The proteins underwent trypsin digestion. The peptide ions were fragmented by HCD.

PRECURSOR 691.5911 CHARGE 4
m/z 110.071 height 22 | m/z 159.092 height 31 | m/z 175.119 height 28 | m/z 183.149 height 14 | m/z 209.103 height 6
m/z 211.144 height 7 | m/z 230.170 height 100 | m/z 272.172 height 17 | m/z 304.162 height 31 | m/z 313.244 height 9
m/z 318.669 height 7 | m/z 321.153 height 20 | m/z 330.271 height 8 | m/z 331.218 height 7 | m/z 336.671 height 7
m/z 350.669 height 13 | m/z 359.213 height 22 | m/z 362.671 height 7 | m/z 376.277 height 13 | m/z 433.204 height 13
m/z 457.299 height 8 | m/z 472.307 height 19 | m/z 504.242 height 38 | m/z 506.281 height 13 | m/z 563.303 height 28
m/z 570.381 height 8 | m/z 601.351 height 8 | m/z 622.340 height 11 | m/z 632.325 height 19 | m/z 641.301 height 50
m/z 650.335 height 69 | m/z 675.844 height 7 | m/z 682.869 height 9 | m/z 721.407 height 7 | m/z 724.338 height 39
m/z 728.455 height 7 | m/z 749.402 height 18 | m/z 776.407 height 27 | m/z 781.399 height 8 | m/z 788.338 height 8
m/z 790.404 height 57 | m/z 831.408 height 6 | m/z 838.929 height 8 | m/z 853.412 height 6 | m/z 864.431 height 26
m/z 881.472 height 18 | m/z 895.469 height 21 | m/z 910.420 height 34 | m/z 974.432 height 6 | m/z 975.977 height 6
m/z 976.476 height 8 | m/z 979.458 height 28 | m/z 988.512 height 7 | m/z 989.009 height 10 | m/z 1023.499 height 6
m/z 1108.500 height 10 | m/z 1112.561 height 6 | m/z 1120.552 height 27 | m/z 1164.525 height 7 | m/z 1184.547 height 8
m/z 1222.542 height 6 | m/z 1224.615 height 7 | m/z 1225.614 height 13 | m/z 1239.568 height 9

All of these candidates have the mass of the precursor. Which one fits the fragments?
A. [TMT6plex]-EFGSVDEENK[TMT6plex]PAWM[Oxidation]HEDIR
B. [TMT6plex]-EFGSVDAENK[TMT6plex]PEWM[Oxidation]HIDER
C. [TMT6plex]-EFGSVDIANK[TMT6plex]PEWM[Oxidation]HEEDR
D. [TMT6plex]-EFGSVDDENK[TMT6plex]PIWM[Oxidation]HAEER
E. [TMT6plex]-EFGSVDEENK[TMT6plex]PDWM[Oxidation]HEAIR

D.

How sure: 99%
Assignments: imm H at 110.07, imm W at 159.09, y1 at 175.12, int(PI-CO) at 183.15, int(HA) at 209.10, int(PI) at 211.14, cleaved tag at 230.17, y2 at 304.16, y5++ at 321.15, a1 at 331.22, b1 at 359.21, y3 at 433.20, int(NK[TMT6plex]) at 472.31, y4 at 504.24, b2 at 506.28, b3 at 563.30, int(ENK[TMT6plex]) at 601.35, a4 at 622.34, b4-H2O at 632.33, y5 at 641.30, b4 at 650.34, a5 at 721.41, y6-CH4SO at 724.34, b5 at 749.40, b10-H2O++ at 781.40, y6 at 788.34, b10++ at 790.40, b11++ at 838.93, b6 at 864.43, b12++ at 895.47, y7-CH4SO at 910.42, b7 at 979.46, b13++ at 988.51, b13++ isotope at 989.01, y8-CH4SO at 1023.50, b8 at 1108.50, y9-CH4SO at 1120.55, y9 at 1184.55, b9 at 1222.54